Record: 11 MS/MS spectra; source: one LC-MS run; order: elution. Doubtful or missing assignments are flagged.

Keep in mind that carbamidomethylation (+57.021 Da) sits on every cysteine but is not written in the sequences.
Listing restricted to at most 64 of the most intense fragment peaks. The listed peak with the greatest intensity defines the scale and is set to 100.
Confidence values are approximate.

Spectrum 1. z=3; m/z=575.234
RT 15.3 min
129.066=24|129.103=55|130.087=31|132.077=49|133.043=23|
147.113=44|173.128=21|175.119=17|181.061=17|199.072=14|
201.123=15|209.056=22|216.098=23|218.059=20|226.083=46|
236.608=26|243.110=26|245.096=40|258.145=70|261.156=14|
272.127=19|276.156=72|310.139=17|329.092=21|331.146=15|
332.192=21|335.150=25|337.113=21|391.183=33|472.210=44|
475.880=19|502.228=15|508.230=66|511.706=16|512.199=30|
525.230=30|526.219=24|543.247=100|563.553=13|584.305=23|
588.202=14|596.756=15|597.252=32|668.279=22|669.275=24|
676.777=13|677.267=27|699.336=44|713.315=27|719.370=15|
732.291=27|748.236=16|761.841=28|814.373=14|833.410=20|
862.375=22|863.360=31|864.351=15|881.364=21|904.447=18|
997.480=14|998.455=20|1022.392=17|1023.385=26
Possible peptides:
1. NQQCGLCGHYDN[Deamidated]EK | 0.99
Share of listed intensity explained: 37%
Observed mass: 1722.680 Da
Marked peaks:
y1 +K: 147.11
y2 +E: 276.16
y3 +N[Deamidated]: 391.18
y5 +YD: 669.28
y7 +GH: 863.36
y8 +C: 1023.39
y8++: 512.20
y10++ +GL: 597.25
y11++ +C: 677.27
b2 +NQ: 243.11
y1-H2O: 129.10
y1-NH3: 130.09
y2-H2O: 258.15
y4-NH3++: 245.10
y12-H2O++: 732.29
b2-NH3: 226.08
int. CGL: 331.15
imm C(cam): 133.04

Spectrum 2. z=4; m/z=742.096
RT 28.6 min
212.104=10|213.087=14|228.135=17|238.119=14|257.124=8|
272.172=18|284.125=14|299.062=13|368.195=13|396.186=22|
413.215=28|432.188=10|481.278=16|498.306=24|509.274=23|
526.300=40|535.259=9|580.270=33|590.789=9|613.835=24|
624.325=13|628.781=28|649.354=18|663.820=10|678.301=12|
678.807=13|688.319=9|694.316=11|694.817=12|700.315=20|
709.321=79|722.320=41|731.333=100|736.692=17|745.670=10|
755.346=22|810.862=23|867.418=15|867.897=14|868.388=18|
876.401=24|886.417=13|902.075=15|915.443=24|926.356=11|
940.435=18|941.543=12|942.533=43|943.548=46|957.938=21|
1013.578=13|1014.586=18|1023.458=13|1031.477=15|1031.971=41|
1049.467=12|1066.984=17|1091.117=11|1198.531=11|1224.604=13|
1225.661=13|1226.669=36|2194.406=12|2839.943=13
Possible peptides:
1. VQQQSGGFAFYNQQSNHQYQQSHPR at M+1 | 0.90
Share of listed intensity explained: 21%
Observed mass: 2964.355 Da (M+1 peak)
Marked peaks:
y2 +PR: 272.17
y5 +QSH: 624.33
y7 +YQ: 915.44
y9++ +HQ: 590.79
y12++ +QSN: 755.35
y14++ +NQ: 876.40
y15++ +Y: 957.94
y16++ +F: 1031.48
y17++ +A: 1066.98
b2 +VQ: 228.14
y13-NH3++: 810.86
y14-NH3++: 867.90
b9-NH3: 886.42
y16++ M+1: 1031.97

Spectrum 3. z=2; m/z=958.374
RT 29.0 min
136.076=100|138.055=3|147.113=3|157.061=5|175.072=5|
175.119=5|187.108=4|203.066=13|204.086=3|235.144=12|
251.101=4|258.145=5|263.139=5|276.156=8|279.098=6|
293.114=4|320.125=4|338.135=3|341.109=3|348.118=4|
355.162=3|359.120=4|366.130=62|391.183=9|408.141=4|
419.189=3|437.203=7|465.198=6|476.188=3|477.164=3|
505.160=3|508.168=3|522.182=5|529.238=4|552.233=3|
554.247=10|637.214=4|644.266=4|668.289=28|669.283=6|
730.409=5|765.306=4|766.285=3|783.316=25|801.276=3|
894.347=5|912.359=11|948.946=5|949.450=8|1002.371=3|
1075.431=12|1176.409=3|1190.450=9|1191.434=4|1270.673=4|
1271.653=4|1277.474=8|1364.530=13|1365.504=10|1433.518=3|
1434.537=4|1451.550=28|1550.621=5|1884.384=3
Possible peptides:
1. SDYVSSSDYEN[Deamidated]NYDEK | 0.85
2. SDYVSSSDYENN[Deamidated]YDEK | 0.10
Share of listed intensity explained: 78%
Observed mass: 1914.733 Da
Marked peaks (top candidate):
y1 +K: 147.11
y2 +E: 276.16
y3 +D: 391.18
y4 +Y: 554.25
y5 +N: 668.29
y6 +N[Deamidated]: 783.32
y7 +E: 912.36
y8 +Y: 1075.43
y9 +D: 1190.45
y10 +S: 1277.47
y12 +SS: 1451.55
y13 +V: 1550.62
b2 +SD: 203.07
b3 +Y: 366.13
b4 +V: 465.20
b5 +S: 552.23
y2-H2O: 258.15
y6-H2O: 765.31
y6-NH3: 766.29
y7-H2O: 894.35
b3-H2O: 348.12
a2: 175.07
a3: 338.14
a4: 437.20
int. VS: 187.11
int. YV-CO: 235.14
int. DY-CO: 251.10
int. YV: 263.14
int. DY: 279.10
int. YE: 293.11
int. EN[Deamidated]N-H2O: 341.11
int. EN[Deamidated]N: 359.12
int. DYE: 408.14
int. N[Deamidated]NYD: 508.17
int. YEN[Deamidated]N: 522.18
imm Y: 136.08

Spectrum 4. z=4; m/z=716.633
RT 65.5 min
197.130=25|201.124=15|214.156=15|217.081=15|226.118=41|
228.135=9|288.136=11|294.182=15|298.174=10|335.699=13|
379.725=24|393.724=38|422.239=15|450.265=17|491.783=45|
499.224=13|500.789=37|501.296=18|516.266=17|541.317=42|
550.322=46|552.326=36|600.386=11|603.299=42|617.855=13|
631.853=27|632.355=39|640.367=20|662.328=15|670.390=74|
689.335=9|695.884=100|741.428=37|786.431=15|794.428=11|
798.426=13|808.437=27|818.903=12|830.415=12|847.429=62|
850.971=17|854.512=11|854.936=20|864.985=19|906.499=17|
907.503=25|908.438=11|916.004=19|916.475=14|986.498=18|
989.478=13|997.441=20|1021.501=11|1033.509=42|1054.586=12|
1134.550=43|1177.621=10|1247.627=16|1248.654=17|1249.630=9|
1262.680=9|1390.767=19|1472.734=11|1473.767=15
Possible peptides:
1. NRPIAPHLTVYQPQLTWMLSGFHR at M+1 | 0.99
Share of listed intensity explained: 56%
Observed mass: 2862.503 Da (M+1 peak)
Marked peaks:
y4: 516.27
y5 +S: 603.30
y7 +ML: 847.43
y8 +W: 1033.51
y9 +T: 1134.55
y10 +L: 1247.63
y12 +PQ: 1472.73
b5: 552.33
b7 +PH: 786.43
b7++: 393.72
b8++ +L: 450.27
b9++ +T: 500.79
b10++ +V: 550.32
b11 +Y: 1262.68
b11++: 631.85
b12 +Q: 1390.77
b12++: 695.88
b14++ +PQ: 808.44
b15++ +L: 864.99
b6-NH3: 632.36
b9-H2O++: 491.78
b10-H2O++: 541.32
b16-H2O++: 906.50
int. TV: 201.12
int. QP: 226.12
int. TW: 288.14

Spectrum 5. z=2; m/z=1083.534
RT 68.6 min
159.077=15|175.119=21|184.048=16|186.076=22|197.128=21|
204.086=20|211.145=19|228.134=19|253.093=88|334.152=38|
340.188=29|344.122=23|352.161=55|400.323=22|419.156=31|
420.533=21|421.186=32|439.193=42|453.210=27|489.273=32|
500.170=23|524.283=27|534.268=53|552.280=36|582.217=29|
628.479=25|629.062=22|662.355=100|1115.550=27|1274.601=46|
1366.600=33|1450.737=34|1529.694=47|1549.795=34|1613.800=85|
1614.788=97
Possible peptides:
1. HDVSLPLENYYELTNVMK at M+1 | 0.90
Share of listed intensity explained: 41%
Observed mass: 2165.053 Da (M+1 peak)
Marked peaks:
y10: 1274.60
y13 +PLE: 1613.80
b2 +HD: 253.09
b3 +V: 352.16
b4 +S: 439.19
b5 +L: 552.28
b3-H2O: 334.15
b4-H2O: 421.19
b5-H2O: 534.27
a5: 524.28
int. PLE: 340.19

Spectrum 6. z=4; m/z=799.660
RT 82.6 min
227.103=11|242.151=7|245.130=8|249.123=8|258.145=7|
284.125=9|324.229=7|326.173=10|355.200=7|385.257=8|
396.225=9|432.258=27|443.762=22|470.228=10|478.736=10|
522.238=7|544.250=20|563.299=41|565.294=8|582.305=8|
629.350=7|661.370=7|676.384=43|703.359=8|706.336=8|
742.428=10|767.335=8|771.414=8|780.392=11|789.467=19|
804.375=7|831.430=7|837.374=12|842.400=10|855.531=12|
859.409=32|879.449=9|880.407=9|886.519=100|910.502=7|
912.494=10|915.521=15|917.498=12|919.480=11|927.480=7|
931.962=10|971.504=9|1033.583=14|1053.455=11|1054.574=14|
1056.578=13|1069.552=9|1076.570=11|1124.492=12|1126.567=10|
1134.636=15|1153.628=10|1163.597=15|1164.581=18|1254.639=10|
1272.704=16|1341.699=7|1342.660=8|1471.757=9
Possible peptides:
1. ASFHTPFAPLGQSPEGVSSYTFPLIMGSLR at M+1 | 0.99
Share of listed intensity explained: 54%
Observed mass: 3194.611 Da (M+1 peak)
Marked peaks:
y4: 432.26
y5 +M: 563.30
y6 +I: 676.38
y7 +L: 789.47
y8 +P: 886.52
y8++: 443.76
y9 +F: 1033.58
y10 +T: 1134.64
y13 +SSY: 1471.76
y17++: 927.48
b5: 544.25
b8 +PFA: 859.41
b9++ +P: 478.74
b10 +L: 1069.55
b11 +G: 1126.57
b12 +Q: 1254.64
b16-NH3++: 804.38
int. PE: 227.10
int. PF: 245.13
int. TF: 249.12
int. GSL: 258.15
int. PEG: 284.13
int. PLI: 324.23
int. PLGQ: 396.23
int. PEGVS: 470.23

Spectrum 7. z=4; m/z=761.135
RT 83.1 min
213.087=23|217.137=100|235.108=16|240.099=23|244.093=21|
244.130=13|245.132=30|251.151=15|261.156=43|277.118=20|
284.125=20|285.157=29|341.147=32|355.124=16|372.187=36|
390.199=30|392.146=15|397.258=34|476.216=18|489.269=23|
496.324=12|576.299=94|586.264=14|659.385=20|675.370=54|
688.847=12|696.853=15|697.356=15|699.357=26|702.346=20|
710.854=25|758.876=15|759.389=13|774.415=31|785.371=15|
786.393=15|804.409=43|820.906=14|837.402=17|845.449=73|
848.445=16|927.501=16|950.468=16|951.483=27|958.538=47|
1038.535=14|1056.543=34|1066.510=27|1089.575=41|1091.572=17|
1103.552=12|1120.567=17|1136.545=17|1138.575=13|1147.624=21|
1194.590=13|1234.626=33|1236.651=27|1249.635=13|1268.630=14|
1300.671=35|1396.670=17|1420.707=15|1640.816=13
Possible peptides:
1. MLEEGNFRPIIPDAGYFMLADYVHLK at M+2 | 0.90
Share of listed intensity explained: 36%
Observed mass: 3040.511 Da (M+2 peak)
Marked peaks:
y3 +HLK: 397.26
y4 +V: 496.32
y5 +Y: 659.39
y6 +D: 774.42
y7 +A: 845.45
y8 +L: 958.54
y9 +M: 1089.58
y10 +F: 1236.65
b2 +ML: 245.13
b11: 1300.67
b12++ +P: 699.36
b15 +DAG: 1640.82
b15++: 820.91
a2: 217.14
int. DAG: 244.09
int. PDA: 284.13
int. PDAG: 341.15
Likely interfering peptide: GNILNQHTLENWLLAEQDFEVSVENK, 4+, precursor 760.88. Ions: y2 261.16, b3 285.16, y3 390.20, y4 489.27, y5 576.30, y6 675.37, y7 804.41, y8 951.48, y9 1066.51, b10 1120.57

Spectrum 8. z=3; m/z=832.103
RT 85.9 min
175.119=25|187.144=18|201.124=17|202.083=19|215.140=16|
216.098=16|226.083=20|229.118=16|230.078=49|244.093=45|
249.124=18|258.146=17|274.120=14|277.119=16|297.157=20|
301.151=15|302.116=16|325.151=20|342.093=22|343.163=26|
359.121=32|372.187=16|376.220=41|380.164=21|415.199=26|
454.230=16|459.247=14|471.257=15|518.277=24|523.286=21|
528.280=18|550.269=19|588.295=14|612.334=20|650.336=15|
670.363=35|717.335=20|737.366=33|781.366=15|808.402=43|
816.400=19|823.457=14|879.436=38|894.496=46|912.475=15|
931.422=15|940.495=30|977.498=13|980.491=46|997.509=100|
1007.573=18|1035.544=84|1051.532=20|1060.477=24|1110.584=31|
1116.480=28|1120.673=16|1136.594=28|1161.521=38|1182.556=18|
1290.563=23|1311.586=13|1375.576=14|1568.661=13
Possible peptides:
1. ENVIGVSNVAVDWIGGNVFFTQK at M+1 | 0.90
Share of listed intensity explained: 34%
Observed mass: 2493.287 Da (M+1 peak)
Marked peaks:
y3 +TQK: 376.22
y4 +F: 523.29
y5 +F: 670.36
y8 +GNV: 940.50
y9 +G: 997.51
y10 +I: 1110.58
b2 +EN: 244.09
b3 +V: 343.16
b6 +IGV: 612.33
b9 +SNV: 912.48
y2-NH3: 258.15
y9-NH3: 980.49
b2-H2O: 226.08
b3-H2O: 325.15
a2: 216.10
int. VSN: 301.15
int. SNVA: 372.19
int. DWI: 415.20

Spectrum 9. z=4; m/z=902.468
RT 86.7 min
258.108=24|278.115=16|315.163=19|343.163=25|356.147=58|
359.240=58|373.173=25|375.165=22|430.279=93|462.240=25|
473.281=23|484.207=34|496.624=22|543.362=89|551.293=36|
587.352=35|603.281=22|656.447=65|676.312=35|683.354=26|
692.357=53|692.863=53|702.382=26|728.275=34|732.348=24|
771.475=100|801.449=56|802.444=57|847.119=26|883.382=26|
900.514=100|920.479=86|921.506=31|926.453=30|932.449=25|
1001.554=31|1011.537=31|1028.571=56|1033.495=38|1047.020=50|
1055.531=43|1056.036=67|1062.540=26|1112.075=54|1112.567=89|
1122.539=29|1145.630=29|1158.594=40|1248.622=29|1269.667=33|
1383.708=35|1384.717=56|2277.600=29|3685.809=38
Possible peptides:
1. IDNFWQTAFLNHHLLSTAIPEEQEDLLAALR at M+1 | 0.85
Share of listed intensity explained: 58%
Observed mass: 3605.843 Da (M+1 peak)
Marked peaks:
y3 +ALR: 359.24
y4 +A: 430.28
y5 +L: 543.36
y6 +L: 656.45
y7 +D: 771.48
y8 +E: 900.51
y9 +Q: 1028.57
y12 +PEE: 1383.71
y12++: 692.36
b3 +IDN: 343.16
b5 +FW: 676.31
b18++: 1055.53
b19++ +I: 1112.08
y12-H2O++: 683.35
b18-NH3++: 1047.02
a3: 315.16
int. EQ: 258.11
int. PEE: 356.15
int. PEEQ: 484.21
int. PEEQED: 728.28
y12++ M+1: 692.86
b18++ M+1: 1056.04
b19++ M+1: 1112.57
y12 M+1: 1384.72

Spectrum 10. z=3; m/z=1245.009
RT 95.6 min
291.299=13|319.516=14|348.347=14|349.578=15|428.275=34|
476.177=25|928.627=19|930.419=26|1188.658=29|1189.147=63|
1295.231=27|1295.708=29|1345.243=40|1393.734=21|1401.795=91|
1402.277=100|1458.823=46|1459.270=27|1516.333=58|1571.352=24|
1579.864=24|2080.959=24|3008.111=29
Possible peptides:
1. TVDCVQNILTVIPLQLLSYHIAELN[Deamidated]GANVDRPR | 0.40
2. TVDCVQNILTVIPLQLLSYHIAELNGANVDRPR at M+1 | 0.10
3. TVDCVQNILTVIPLQLLSYHIAELNGAN[Deamidated]VDRPR | 0.10
Observed mass: 3732.005 Da
Marked peaks (top candidate):
y3 +RPR: 428.28
y21++: 1189.15
y23++ +VI: 1295.23
y25++ +LT: 1402.28
y26++ +I: 1458.82
y28++ +QN: 1579.86
b4: 476.18
b8: 930.42
y28-NH3++: 1571.35

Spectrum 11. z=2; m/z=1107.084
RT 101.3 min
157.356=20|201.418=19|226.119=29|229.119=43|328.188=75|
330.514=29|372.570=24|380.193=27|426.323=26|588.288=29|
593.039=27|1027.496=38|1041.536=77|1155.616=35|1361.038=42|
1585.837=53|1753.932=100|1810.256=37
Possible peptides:
1. IDVMPAGFINIFLNTDYLR at M+1 | 0.90
Share of listed intensity explained: 52%
Observed mass: 2212.153 Da (M+1 peak)
Marked peaks:
y8: 1041.54
y13: 1585.84
y15 +PA: 1753.93
b2 +ID: 229.12
b3 +V: 328.19
int. PAG: 226.12

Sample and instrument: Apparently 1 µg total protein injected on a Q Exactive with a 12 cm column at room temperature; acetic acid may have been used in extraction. Digest: trypsin. Note that fragmentation was by HCD.